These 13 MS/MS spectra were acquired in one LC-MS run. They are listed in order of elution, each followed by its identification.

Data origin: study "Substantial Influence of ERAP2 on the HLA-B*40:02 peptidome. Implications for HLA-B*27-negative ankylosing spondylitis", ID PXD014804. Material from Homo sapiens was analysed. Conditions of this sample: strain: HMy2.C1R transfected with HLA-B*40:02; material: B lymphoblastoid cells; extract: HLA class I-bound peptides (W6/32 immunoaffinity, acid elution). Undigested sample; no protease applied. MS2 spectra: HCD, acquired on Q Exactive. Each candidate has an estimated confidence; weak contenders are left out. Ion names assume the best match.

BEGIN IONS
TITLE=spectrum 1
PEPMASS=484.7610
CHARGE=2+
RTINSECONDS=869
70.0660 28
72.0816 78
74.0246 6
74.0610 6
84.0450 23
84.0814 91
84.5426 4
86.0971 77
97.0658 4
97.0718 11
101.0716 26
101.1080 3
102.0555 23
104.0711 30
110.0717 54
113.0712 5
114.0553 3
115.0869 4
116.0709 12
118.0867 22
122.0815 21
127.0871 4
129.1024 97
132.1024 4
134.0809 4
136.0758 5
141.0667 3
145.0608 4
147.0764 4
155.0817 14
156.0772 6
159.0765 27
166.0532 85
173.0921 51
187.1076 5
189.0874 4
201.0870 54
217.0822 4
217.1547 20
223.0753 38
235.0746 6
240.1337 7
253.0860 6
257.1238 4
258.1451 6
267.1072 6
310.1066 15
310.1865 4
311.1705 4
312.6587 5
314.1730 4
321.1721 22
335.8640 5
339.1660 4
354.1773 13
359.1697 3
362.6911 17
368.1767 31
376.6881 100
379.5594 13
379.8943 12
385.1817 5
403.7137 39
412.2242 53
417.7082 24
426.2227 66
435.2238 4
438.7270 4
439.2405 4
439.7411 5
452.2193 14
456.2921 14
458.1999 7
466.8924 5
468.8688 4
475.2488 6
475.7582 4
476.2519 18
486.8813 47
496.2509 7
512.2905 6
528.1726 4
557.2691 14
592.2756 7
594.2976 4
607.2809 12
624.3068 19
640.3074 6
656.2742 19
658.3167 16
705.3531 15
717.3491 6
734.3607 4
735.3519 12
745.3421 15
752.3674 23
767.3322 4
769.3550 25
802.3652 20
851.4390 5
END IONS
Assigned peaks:
y1 +V: 118.0867
y2 +V: 217.1547
b2 +KE: 258.1451
b4 +TH: 496.2509
b5 +Q: 624.3068
b5++: 312.6587
b6 +Q: 752.3674
b6++: 376.6881
b7 +V: 851.4390
b7++: 426.2227
b2-H2O: 240.1337
b5-NH3: 607.2809
b6-H2O: 734.3607
b6-NH3++: 368.1767
b7-NH3++: 417.7082
a1: 101.1080
p-H2O++: 475.7582
p-NH3++: 476.2519
immonium V: 72.0816
immonium T: 74.0610
immonium E-H2O: 84.0450
immonium K-NH3: 84.0814
immonium Q: 101.0716
immonium E: 102.0555
immonium H: 110.0717
Best candidate: KETHQQVV (confidence 95%)
Monoisotopic mass: 967.5087 Da | Error: -1.3 ppm | Intensity explained: 37% | Organism: Homo sapiens | Neutral mass: 967.507 Da

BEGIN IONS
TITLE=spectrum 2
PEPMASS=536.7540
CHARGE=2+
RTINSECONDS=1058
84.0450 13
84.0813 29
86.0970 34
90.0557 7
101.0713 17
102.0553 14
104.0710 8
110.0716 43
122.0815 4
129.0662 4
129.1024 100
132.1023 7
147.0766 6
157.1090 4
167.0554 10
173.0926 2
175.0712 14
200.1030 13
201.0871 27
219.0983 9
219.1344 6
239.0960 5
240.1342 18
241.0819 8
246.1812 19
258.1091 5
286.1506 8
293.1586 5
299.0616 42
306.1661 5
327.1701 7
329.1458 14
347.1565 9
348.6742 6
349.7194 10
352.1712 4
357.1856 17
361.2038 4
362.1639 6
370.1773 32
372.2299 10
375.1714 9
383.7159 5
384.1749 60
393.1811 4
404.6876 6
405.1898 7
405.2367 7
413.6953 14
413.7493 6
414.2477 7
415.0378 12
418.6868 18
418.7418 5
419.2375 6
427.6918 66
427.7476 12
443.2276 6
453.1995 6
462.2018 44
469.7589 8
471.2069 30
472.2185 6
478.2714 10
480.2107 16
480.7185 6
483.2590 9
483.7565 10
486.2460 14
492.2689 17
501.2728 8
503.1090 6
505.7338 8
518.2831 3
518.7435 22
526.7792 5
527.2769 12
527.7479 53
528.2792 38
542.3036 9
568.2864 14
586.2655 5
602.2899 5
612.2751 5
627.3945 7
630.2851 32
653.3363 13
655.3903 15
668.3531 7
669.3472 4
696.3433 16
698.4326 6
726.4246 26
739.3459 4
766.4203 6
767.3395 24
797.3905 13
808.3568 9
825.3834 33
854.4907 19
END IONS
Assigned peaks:
y1 +L: 132.1023
y2 +S: 219.1344
y3 +S: 306.1661
y4 +H: 443.2276
b2 +RE: 286.1506
b4 +GE: 472.2185
b6 +GT: 630.2851
b7 +H: 767.3395
b7++: 384.1749
b8++ +S: 427.6918
b9++ +S: 471.2069
b6-H2O: 612.2751
b7-H2O++: 375.1714
b8-H2O++: 418.6868
b9-H2O++: 462.2018
a6: 602.2899
a7: 739.3459
p-H2O++: 527.7479
immonium E-H2O: 84.0450
immonium L/I: 86.0970
immonium E: 102.0553
immonium H: 110.0716
Best candidate: REGEGTHSSL (confidence 99%)
Monoisotopic mass: 1071.4945 Da | Error: -1.0 ppm | Intensity explained: 34% | Organism: Homo sapiens | Neutral mass: 1071.493 Da

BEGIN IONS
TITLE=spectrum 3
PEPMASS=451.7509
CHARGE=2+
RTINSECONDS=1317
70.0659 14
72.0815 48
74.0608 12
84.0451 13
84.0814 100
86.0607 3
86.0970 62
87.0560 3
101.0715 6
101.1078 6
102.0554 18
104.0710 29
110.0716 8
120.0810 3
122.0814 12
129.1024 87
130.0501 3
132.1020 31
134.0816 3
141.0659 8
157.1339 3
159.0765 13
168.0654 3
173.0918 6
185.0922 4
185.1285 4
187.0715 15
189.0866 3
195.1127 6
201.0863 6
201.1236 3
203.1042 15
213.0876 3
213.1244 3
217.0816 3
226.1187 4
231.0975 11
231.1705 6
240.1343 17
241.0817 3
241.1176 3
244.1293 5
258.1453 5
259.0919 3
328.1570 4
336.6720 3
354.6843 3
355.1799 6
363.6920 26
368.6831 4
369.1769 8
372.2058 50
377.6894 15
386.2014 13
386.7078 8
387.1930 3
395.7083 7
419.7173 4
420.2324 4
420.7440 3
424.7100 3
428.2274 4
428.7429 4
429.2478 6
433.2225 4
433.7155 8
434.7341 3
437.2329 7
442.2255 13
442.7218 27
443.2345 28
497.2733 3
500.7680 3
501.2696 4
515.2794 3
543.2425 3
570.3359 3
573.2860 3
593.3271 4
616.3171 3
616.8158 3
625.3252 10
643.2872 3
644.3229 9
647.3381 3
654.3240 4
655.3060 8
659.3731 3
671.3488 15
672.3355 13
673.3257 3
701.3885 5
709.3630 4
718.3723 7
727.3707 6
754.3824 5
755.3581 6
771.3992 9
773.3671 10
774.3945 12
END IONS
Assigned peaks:
y1 +L: 132.1020
y2 +V: 231.1705
y6: 659.3731
y7 +D: 774.3945
b2 +KD: 244.1293
b4 +KE: 501.2696
b6 +GN: 672.3355
b6++: 336.6720
b7 +V: 771.3992
b7++: 386.2014
b2-H2O: 226.1187
b6-H2O: 654.3240
b6-NH3: 655.3060
b6-NH3++: 328.1570
b7-NH3: 754.3824
b7-NH3++: 377.6894
a1: 101.1078
p-NH3++: 443.2345
immonium V: 72.0815
immonium E-H2O: 84.0451
immonium K-NH3: 84.0814
immonium L/I: 86.0970
immonium N: 87.0560
immonium E: 102.0554
Best candidate: KDKEGNVL (confidence 95%)
Monoisotopic mass: 901.4869 Da | Error: +0.4 ppm | Intensity explained: 40% | Organism: Homo sapiens | Neutral mass: 901.487 Da

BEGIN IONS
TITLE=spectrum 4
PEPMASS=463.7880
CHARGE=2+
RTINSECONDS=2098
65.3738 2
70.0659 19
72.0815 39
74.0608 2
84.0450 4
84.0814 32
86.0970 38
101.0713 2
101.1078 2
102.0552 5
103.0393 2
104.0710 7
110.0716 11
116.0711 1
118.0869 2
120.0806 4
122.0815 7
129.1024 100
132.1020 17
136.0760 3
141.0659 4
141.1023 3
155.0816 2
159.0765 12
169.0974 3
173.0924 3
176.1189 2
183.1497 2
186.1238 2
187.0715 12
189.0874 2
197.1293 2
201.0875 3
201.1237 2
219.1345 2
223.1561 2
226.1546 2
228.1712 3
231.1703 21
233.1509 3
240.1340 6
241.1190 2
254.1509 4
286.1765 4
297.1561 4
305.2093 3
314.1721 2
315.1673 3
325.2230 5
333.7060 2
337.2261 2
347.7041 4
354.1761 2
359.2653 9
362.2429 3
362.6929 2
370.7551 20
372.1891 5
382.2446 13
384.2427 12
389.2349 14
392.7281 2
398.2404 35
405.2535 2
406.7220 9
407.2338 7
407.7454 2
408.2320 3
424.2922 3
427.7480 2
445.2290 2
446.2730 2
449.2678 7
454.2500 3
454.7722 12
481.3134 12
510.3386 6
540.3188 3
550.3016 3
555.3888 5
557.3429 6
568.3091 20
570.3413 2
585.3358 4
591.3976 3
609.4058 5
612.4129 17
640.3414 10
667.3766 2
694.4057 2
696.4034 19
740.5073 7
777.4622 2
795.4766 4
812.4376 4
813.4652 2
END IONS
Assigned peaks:
y1 +L: 132.1020
y2 +V: 231.1703
y3 +K: 359.2653
y5 +PV: 555.3888
y6 +G: 612.4129
y7 +K: 740.5073
y7++: 370.7551
b2 +GE: 187.0715
b3 +K: 315.1673
b4 +G: 372.1891
b6 +PV: 568.3091
b7 +K: 696.4034
b8 +V: 795.4766
b8++: 398.2404
y7-NH3++: 362.2429
b3-H2O: 297.1561
b4-H2O: 354.1761
b6-H2O: 550.3016
b8-H2O: 777.4622
b8-H2O++: 389.2349
a2: 159.0765
a6: 540.3188
internal-GP: 155.0816
internal-KG: 186.1238
internal-PV: 197.1293
internal-VK: 228.1712
internal-GPV: 254.1509
internal-PVK: 325.2230
internal-KGPV: 382.2446
internal-PVKV: 424.2922
immonium P: 70.0659
immonium V: 72.0815
immonium E-H2O: 84.0450
immonium K-NH3: 84.0814
immonium L/I: 86.0970
immonium K: 101.1078
immonium E: 102.0552
Best candidate: GEKGPVKVL (confidence 99%)
Monoisotopic mass: 925.5597 Da | Error: +1.9 ppm | Intensity explained: 56% | Organism: Homo sapiens | Neutral mass: 925.561 Da

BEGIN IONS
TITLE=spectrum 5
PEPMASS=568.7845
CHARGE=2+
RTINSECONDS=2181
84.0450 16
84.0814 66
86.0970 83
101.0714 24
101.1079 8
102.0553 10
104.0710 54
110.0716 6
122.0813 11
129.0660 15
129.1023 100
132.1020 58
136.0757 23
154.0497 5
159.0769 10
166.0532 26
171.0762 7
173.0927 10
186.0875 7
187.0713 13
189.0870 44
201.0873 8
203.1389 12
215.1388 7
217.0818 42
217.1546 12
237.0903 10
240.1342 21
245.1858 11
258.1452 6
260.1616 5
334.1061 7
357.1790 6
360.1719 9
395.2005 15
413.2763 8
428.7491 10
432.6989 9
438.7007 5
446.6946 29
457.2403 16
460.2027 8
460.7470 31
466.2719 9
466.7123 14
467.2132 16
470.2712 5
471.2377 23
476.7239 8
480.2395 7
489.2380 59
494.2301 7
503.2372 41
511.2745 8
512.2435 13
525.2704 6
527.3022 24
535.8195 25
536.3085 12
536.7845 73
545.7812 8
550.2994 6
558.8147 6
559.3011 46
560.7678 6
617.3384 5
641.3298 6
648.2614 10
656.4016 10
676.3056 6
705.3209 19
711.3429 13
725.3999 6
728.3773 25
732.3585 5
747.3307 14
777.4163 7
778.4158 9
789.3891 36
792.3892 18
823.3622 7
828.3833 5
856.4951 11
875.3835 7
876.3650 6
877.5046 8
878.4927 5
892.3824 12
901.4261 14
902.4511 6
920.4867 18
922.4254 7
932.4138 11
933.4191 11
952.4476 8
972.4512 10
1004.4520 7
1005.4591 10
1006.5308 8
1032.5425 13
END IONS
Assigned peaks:
y1 +L: 132.1020
y2 +L: 245.1858
y6: 792.3892
y7 +K: 920.4867
y7++: 460.7470
y8++ +E: 525.2704
b2 +SE: 217.0818
b4 +KD: 460.2027
b7 +RM[Oxidation]E: 892.3824
b7++: 446.6946
b8 +L: 1005.4591
b8++: 503.2372
y7-CH4SO++: 428.7491
b7-CH4SO: 828.3833
b8-H2O++: 494.2301
a2: 189.0870
p-CH4SO++: 536.7845
immonium E-H2O: 84.0450
immonium K-NH3: 84.0814
immonium L/I: 86.0970
immonium K: 101.1079
immonium E: 102.0553
Best candidate: SEKDRM[Oxidation]ELL (confidence 99%)
Monoisotopic mass: 1135.5543 Da | Error: +0.1 ppm | Intensity explained: 36% | Organism: Homo sapiens | Neutral mass: 1135.554 Da
Another precursor seems to contribute: KEM[Oxidation]QDVQGAL, 2+, precursor 567.78. Ions: y2 203.1389, b2 258.1452, y3 260.1616, b5 648.2614, b6 747.3307, b8 932.4138

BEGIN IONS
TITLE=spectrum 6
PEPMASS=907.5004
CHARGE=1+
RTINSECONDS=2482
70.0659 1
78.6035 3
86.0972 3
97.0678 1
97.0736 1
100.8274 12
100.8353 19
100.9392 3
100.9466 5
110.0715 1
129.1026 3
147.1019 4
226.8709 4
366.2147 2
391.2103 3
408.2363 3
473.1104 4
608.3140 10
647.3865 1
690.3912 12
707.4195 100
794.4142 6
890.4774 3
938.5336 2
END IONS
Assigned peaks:
y7: 707.4195
b6: 608.3140
y7-NH3: 690.3912
p-NH3: 890.4774
internal-PGPR: 408.2363
immonium P: 70.0659
immonium L/I: 86.0972
Best candidate: AEPGPRPAL (confidence 90%)
Monoisotopic mass: 906.4923 Da | Error: +0.9 ppm | Intensity explained: 64% | Organism: Homo sapiens | Neutral mass: 906.493 Da

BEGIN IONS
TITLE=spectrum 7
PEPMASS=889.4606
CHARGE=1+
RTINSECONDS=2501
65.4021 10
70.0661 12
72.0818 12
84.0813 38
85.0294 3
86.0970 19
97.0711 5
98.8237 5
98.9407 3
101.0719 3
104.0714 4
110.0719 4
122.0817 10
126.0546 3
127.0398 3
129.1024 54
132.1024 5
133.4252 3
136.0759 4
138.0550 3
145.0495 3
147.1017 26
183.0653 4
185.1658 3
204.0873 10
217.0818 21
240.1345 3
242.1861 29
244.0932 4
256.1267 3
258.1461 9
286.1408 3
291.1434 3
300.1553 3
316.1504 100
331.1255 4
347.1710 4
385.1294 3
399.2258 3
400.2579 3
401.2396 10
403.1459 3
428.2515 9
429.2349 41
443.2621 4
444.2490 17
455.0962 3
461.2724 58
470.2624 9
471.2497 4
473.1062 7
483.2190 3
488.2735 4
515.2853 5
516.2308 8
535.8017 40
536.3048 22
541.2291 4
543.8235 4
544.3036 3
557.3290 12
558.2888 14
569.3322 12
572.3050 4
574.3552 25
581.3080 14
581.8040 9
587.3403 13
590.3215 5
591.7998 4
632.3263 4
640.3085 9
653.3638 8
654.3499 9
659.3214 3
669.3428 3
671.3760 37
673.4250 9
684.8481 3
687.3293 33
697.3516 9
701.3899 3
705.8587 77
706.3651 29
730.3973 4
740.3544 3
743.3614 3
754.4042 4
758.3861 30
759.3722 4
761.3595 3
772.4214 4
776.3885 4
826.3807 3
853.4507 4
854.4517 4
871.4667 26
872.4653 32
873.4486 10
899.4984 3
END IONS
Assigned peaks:
y1 +L: 132.1024
y7: 632.3263
b2 +KE: 258.1461
b4 +GL: 428.2515
b5 +S: 515.2853
b6 +G: 572.3050
b7 +D: 687.3293
y3-H2O: 300.1553
y8-H2O: 743.3614
b8-H2O: 740.3544
a4: 400.2579
immonium K-NH3: 84.0813
immonium L/I: 86.0970
Best candidate: KEGLSGDAL (confidence 90%)
Monoisotopic mass: 888.4553 Da | Error: -2.2 ppm | Intensity explained: 12% | Organism: Homo sapiens | Neutral mass: 888.453 Da

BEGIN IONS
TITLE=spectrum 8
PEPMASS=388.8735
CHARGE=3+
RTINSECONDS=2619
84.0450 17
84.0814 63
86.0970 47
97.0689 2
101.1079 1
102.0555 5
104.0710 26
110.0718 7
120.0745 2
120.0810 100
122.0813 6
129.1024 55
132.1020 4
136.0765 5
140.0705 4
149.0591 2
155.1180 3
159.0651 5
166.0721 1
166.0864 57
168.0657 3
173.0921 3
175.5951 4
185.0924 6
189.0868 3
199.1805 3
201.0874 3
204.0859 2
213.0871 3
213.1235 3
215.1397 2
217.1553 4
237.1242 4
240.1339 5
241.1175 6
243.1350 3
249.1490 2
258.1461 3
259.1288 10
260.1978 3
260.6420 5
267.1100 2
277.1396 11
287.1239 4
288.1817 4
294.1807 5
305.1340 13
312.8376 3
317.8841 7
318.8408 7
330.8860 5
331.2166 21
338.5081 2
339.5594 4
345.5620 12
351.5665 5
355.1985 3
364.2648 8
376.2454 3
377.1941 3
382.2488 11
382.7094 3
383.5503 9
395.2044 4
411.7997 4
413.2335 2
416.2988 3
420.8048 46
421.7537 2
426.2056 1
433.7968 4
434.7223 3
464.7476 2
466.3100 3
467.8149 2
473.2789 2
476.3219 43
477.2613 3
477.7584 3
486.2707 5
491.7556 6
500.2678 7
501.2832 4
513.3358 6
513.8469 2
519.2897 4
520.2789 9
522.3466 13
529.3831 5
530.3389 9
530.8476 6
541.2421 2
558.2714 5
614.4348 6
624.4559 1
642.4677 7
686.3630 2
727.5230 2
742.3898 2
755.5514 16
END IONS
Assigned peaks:
y1 +F: 166.0864
y2 +A: 237.1242
b2 +KE: 258.1461
b3 +H: 395.2044
b4 +Y: 558.2714
b5 +K: 686.3630
b7++ +IE: 464.7476
b8++ +A: 500.2678
b2-H2O: 240.1339
b2-NH3: 241.1175
b3-H2O: 377.1941
b4-NH3: 541.2421
b8-NH3++: 491.7556
a1: 101.1079
immonium E-H2O: 84.0450
immonium K-NH3: 84.0814
immonium L/I: 86.0970
immonium E: 102.0555
immonium H: 110.0718
immonium F: 120.0810
immonium Y: 136.0765
Best candidate: KEHYKIEAF (confidence 99%)
Monoisotopic mass: 1163.5975 Da | Error: +1.0 ppm | Intensity explained: 40% | Organism: Homo sapiens | Neutral mass: 1163.599 Da

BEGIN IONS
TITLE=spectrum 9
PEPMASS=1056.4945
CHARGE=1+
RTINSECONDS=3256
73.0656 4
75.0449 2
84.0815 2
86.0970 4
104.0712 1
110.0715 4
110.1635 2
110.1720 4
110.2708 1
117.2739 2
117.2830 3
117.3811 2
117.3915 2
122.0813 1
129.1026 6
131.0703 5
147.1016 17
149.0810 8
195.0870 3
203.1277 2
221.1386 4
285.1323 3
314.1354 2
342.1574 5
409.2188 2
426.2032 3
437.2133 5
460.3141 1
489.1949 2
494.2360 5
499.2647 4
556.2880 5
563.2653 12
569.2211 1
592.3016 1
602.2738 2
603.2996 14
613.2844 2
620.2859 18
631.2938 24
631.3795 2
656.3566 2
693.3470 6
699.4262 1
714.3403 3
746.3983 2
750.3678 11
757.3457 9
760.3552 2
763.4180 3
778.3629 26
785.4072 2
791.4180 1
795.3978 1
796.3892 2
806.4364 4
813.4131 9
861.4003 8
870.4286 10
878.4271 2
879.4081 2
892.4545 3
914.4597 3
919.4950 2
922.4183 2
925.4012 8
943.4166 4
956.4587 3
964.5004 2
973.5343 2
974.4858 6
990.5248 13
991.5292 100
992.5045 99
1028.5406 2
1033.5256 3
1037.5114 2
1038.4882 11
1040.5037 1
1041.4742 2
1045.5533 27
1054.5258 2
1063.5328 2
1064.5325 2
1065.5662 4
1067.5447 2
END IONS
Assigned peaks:
y3 +FM[Oxidation]L: 426.2032
y4 +H: 563.2653
y5 +G: 620.2859
y6 +H: 757.3457
y7 +L: 870.4286
b4: 437.2133
b5 +G: 494.2360
b6 +H: 631.2938
b7 +F: 778.3629
b8 +M[Oxidation]: 925.4012
y4-CH4SO: 499.2647
y5-CH4SO: 556.2880
y6-CH4SO: 693.3470
b6-H2O: 613.2844
b7-H2O: 760.3552
b8-CH4SO: 861.4003
a4: 409.2188
a6: 603.2996
a7: 750.3678
p-H2O: 1038.4882
internal-GHF: 342.1574
internal-GHFM[Oxidation]: 489.1949
immonium L/I: 86.0970
immonium H: 110.0715
Best candidate: GELHGHFM[Oxidation]L (confidence 99%)
Monoisotopic mass: 1055.4859 Da | Error: +1.3 ppm | Intensity explained: 33% | Organism: Homo sapiens | Neutral mass: 1055.487 Da

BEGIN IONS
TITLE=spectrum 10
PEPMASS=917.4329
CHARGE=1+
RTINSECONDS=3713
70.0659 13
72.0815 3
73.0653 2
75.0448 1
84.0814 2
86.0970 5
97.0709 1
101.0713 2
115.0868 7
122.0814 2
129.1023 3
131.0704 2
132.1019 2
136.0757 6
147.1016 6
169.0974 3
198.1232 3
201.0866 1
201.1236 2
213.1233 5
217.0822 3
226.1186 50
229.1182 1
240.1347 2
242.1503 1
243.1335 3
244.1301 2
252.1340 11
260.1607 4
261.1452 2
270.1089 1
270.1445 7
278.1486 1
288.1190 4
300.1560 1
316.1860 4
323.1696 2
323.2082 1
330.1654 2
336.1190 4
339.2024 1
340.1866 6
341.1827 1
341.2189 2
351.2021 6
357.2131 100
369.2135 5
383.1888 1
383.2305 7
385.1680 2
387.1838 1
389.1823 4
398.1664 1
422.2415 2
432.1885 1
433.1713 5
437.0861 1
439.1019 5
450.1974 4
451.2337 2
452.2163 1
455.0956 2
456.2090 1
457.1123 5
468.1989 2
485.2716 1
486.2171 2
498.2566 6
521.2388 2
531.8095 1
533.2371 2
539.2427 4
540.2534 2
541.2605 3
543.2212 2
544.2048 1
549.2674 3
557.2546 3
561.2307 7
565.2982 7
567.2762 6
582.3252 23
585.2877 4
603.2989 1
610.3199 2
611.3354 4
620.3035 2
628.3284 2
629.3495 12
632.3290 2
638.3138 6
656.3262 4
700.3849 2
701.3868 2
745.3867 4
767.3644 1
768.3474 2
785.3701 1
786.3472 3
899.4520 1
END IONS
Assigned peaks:
y1 +L: 132.1019
y2 +Q: 260.1607
y3 +P: 357.2131
y4 +Q: 485.2716
y5 +P: 582.3252
y6 +Y: 745.3867
b3 +GDY: 336.1190
b4 +P: 433.1713
b5 +Q: 561.2307
b7 +PQ: 786.3472
y2-H2O: 242.1503
y3-H2O: 339.2024
y5-NH3: 565.2982
b5-H2O: 543.2212
b5-NH3: 544.2048
a5: 533.2371
internal-PQP: 323.1696
internal-YPQ: 389.1823
immonium P: 70.0659
immonium L/I: 86.0970
immonium Q: 101.0713
immonium Y: 136.0757
Best candidate: GDYPQPQL (confidence 99%)
Monoisotopic mass: 916.4290 Da | Error: -3.7 ppm | Intensity explained: 42% | Organism: Homo sapiens | Neutral mass: 916.426 Da

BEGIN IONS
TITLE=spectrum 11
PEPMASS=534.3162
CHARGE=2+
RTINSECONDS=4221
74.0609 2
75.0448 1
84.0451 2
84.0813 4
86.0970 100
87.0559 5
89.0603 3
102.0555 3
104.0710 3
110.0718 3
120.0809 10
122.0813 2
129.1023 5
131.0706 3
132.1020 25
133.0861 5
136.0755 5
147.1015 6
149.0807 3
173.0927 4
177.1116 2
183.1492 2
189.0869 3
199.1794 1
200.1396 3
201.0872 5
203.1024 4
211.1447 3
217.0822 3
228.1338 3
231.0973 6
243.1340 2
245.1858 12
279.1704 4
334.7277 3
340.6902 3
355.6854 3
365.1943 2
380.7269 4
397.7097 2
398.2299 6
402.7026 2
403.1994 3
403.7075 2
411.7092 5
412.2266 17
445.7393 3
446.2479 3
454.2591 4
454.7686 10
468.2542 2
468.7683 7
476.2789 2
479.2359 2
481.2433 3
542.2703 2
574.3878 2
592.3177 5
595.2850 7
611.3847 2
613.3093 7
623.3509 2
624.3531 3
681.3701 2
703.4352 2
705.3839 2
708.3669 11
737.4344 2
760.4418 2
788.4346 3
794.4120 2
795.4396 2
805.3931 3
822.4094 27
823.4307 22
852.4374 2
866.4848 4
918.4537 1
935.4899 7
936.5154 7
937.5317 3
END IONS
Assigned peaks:
y1 +I: 132.1020
y2 +I: 245.1858
b4: 542.2703
b5 +A: 613.3093
b6++ +P: 355.6854
b7++ +L: 412.2266
b8++ +I: 468.7683
internal-PL-CO: 183.1492
internal-PL: 211.1447
immonium E-H2O: 84.0451
immonium K-NH3: 84.0813
immonium L/I: 86.0970
immonium E: 102.0555
immonium H: 110.0718
immonium F: 120.0809
Best candidate: KEFHAPLII (confidence 98%)
Monoisotopic mass: 1066.6175 Da | Error: +0.3 ppm | Intensity explained: 42% | Organism: Homo sapiens | Neutral mass: 1066.618 Da

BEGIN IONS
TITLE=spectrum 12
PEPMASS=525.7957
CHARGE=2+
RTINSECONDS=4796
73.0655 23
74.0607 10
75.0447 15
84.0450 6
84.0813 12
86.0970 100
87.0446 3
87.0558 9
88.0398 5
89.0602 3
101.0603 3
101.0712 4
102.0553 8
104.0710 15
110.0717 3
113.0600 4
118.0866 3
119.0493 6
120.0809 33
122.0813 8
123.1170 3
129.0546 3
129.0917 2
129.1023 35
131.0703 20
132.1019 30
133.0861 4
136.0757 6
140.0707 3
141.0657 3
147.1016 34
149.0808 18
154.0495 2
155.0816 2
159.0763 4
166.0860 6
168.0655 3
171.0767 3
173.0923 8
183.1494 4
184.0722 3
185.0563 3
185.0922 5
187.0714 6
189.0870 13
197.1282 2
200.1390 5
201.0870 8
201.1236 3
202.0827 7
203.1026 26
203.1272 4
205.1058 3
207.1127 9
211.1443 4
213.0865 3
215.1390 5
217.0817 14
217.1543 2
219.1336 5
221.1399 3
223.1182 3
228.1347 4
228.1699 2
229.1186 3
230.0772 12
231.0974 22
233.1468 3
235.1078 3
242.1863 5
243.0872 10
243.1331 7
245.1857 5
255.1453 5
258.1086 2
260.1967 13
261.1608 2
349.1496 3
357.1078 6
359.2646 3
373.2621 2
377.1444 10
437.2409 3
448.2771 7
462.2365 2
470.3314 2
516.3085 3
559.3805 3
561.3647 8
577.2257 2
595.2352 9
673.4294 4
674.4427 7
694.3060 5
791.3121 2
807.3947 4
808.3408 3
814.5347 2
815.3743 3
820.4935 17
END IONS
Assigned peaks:
y1 +L: 132.1019
y2 +K: 260.1967
y3 +V: 359.2646
y5 +SL: 559.3805
y6 +N: 673.4294
y7 +F: 820.4935
b2 +TE: 231.0974
y2-H2O: 242.1863
b2-H2O: 213.0865
a1: 74.0607
a2: 203.1026
internal-FNS: 349.1496
internal-FNSL: 462.2365
immonium E-H2O: 84.0450
immonium K-NH3: 84.0813
immonium L/I: 86.0970
immonium N: 87.0558
immonium E: 102.0553
immonium F: 120.0809
Best candidate: TEFNSLVKL (confidence 99%)
Monoisotopic mass: 1049.5757 Da | Error: +1.1 ppm | Intensity explained: 38% | Organism: Homo sapiens | Neutral mass: 1049.577 Da

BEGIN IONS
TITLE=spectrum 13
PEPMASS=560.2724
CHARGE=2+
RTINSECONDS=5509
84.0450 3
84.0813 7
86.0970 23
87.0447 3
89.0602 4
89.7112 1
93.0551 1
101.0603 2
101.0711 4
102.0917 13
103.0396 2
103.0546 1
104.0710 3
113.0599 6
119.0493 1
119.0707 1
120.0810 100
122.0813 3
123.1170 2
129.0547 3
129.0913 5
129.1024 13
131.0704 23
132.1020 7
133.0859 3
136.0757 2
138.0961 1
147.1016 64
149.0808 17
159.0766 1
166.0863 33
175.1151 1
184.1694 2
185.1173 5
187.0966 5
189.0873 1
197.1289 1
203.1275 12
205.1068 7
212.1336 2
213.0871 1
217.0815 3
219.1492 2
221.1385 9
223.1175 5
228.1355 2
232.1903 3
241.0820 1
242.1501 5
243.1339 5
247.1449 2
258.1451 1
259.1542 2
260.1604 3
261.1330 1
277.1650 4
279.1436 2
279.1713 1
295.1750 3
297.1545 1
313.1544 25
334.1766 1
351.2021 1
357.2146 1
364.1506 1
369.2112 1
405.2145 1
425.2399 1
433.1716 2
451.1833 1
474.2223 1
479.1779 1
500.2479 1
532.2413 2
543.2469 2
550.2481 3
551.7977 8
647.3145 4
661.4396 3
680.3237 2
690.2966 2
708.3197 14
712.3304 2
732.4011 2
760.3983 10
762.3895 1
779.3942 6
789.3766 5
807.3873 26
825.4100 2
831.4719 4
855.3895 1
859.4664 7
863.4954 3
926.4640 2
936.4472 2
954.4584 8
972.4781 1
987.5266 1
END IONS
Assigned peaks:
y1 +F: 166.0863
y2 +F: 313.1544
b2 +KE: 258.1451
b4 +SE: 474.2223
b6 +SF: 708.3197
b7 +V: 807.3873
b8 +F: 954.4584
b7-H2O: 789.3766
b8-H2O: 936.4472
a6: 680.3237
a7: 779.3942
a8: 926.4640
internal-SFV: 334.1766
internal-ESF: 364.1506
internal-SESF: 451.1833
immonium E-H2O: 84.0450
immonium K-NH3: 84.0813
immonium F: 120.0810
Best candidate: KESESFVFF (confidence 99%)
Monoisotopic mass: 1118.5284 Da | Error: +1.6 ppm | Intensity explained: 39% | Organism: Homo sapiens | Neutral mass: 1118.530 Da